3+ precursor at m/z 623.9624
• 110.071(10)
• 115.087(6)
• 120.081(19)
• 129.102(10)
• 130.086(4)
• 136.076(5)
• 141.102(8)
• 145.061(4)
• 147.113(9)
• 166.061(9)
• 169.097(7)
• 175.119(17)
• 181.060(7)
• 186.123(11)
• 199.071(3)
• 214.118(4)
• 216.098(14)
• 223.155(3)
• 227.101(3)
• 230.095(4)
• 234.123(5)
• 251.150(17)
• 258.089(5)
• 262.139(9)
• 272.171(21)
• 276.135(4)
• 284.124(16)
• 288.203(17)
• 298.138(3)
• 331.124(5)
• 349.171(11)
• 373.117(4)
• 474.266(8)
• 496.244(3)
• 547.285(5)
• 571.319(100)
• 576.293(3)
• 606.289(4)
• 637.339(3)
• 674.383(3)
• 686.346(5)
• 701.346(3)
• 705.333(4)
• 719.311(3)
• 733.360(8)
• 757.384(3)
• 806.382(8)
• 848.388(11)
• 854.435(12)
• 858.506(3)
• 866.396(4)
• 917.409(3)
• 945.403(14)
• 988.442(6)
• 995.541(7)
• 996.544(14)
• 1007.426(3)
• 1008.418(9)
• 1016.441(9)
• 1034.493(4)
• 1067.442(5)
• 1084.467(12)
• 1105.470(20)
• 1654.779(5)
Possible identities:
- SQW(+31.99)ERPEAPADPGEIR (strong, 85%)
- something else (very weak, 15%)
Monoisotopic mass: 1868.8653 Da
Explained intensity: 44%
Bond coverage: 10 of 15
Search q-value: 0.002
Assignments:
175.12: y1
199.07: b2-17
216.10: b2
284.12: PAD internal
288.20: y2
298.14: PEA internal
474.27: y4
571.32: y5
576.29: y11^2
686.35: y6
719.31: b5
757.38: y7
848.39: b15^2
854.44: y8
917.41: a7
945.40: b7
988.44: a8
1016.44: b8
1654.78: y14

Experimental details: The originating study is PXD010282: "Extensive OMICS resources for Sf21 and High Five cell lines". The study's record names Spodoptera frugiperda and Trichoplusia ni. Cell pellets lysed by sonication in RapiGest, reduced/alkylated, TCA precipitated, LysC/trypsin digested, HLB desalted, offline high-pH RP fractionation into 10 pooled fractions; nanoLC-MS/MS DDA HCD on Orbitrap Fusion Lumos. Conditions of this sample: strain: Sf21; material: cells; extract: tryptic peptides, high pH reversed-phase prefractionated; method: MaxQuant Andromeda peak list, HCD FTMS. The sample was digested using trypsin. Fragments with a clear isotope pattern were recalculated as singly charged ions.